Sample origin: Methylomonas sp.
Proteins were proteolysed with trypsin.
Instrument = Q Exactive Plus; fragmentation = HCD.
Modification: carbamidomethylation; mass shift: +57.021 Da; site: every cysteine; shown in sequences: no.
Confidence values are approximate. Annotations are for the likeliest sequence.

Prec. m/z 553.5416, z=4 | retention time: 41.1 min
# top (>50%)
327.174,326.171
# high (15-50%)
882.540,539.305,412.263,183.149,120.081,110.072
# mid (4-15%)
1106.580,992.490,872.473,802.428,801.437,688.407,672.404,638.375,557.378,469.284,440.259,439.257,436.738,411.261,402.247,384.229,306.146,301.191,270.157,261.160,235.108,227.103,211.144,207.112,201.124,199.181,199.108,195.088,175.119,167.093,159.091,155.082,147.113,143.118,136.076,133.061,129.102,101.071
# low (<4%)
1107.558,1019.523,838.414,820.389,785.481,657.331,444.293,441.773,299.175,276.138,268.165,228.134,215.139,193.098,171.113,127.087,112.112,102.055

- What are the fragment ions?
  110.07: Imm-H; 120.08: Imm-F; 136.08: Imm-Y; 159.09: Imm-W; 175.12: y1; 199.18: a2; 268.17: int. PGL; 270.16: y4++; 306.15: int. SFA; 402.25: y3; 436.74: y7++; 539.31: y4; 638.38: y5; 801.44: y6; 838.41: b8; 872.47: y7; 992.49: b10; 1019.52: y8; 1106.58: y9

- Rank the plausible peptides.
  LLGHWGSSPGLSFAYVHLNR, 0.99

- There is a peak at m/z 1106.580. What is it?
  That's y9 at m/z 1106.580, in other words the last 9 residues (SFAYVHLNR), charge 1+.

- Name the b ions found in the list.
  b8 and b10.